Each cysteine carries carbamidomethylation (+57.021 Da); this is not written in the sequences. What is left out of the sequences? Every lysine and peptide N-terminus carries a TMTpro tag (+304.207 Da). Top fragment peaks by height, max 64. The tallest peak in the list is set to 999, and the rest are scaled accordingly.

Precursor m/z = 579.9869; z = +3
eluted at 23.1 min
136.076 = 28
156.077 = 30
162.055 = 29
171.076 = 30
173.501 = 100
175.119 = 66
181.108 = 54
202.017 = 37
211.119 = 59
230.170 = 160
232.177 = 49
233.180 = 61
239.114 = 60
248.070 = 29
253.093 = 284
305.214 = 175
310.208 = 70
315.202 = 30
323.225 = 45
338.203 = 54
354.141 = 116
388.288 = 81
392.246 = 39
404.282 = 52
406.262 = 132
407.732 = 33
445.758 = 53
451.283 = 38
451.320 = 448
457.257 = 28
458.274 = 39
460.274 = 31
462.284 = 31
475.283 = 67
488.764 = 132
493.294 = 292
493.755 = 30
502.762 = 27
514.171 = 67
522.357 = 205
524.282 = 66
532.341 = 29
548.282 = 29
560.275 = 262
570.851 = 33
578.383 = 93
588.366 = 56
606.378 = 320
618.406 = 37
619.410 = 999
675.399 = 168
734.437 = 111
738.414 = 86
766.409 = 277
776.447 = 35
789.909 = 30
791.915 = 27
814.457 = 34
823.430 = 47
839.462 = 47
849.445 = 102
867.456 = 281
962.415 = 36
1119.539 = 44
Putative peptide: TSLCTHDPAK, 0.99
Formula: C62[13C]14H126N16[15N]4O23S | Monoisotopic mass: 1736.9377 Da | Explained intensity: 71% | Bond coverage: 9 of 9 | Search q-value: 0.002 | Precursor neutral mass: 1736.939 Da
Peaks accounted for: 211.119 (int. TH-CO), 239.114 (int. TH), 253.093 (int. HD), 305.214 (whole tag), 310.208 (y3++), 354.141 (int. THD), 406.262 (b1), 451.320 (y1), 475.283 (b2-H2O), 493.294 (b2), 493.755 (b6-H2O++), 502.762 (b6++), 514.171 (int. CTHD), 522.357 (y2), 560.275 (b7++), 578.383 (a3), 588.366 (b3-H2O), 606.378 (b3), 619.410 (y3), 734.437 (y4), 738.414 (a4), 766.409 (b4), 839.462 (a5), 849.445 (b5-H2O), 867.456 (b5), 1119.539 (b7)

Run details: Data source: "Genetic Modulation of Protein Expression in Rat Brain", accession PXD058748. Source species: Rattus norvegicus. Sample conditions: material: whole brain. Cleaved with trypsin. Tandem mass spectra were obtained on Orbitrap Fusion by means of HCD fragmentation.